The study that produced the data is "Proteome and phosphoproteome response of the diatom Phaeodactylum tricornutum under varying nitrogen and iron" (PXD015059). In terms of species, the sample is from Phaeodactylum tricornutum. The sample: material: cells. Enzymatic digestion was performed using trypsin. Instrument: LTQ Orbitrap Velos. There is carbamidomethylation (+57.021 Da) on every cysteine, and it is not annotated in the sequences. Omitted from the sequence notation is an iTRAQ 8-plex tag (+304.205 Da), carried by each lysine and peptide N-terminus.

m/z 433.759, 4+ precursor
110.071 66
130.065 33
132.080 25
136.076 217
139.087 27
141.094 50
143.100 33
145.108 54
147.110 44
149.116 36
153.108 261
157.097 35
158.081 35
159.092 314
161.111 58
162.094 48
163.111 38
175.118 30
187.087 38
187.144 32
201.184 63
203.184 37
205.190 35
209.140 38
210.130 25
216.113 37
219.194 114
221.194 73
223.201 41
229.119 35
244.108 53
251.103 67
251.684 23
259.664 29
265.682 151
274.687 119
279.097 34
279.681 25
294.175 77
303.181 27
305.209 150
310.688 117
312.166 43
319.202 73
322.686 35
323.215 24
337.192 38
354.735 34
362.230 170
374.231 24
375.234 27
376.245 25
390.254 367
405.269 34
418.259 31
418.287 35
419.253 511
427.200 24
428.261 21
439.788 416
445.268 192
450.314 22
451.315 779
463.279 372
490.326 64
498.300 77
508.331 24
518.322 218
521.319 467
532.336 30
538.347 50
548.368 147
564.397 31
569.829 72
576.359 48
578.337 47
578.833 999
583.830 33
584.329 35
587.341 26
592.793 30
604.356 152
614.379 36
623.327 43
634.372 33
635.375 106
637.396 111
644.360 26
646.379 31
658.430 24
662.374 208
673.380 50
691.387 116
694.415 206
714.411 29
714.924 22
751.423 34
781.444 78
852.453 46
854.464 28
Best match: GTIDYVATRK - 99%
Mods: only the fixed ones | Molecular formula: C63[13C]14H130N20[15N]2O22 | Matched intensity: 49% | Bonds covered: 8 of 9 | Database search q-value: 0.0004 | Source protein: Uncharacterized protein (PHATRDRAFT_48198, B7G6B4) | Precursor neutral mass: 1731.007 Da | Stretches of unproven order: T8-R9
Fragment matches:
y1 451.315
y3 2+ 354.735
y4 2+ 390.254
y5 2+ 439.788
y6 2+ 521.319
y7 2+ 578.833
y8 2+ 635.375
b1 362.230
b2 463.279
b3 576.359
b4 691.387
y7-H2O 2+ 569.829
b2-H2O 445.268
b4-H2O 673.380
a3 548.368
internal ID 229.119
internal DY-CO 251.103
internal DY 279.097
internal VATR 428.261
imm(Y) 136.076
whole tag 305.209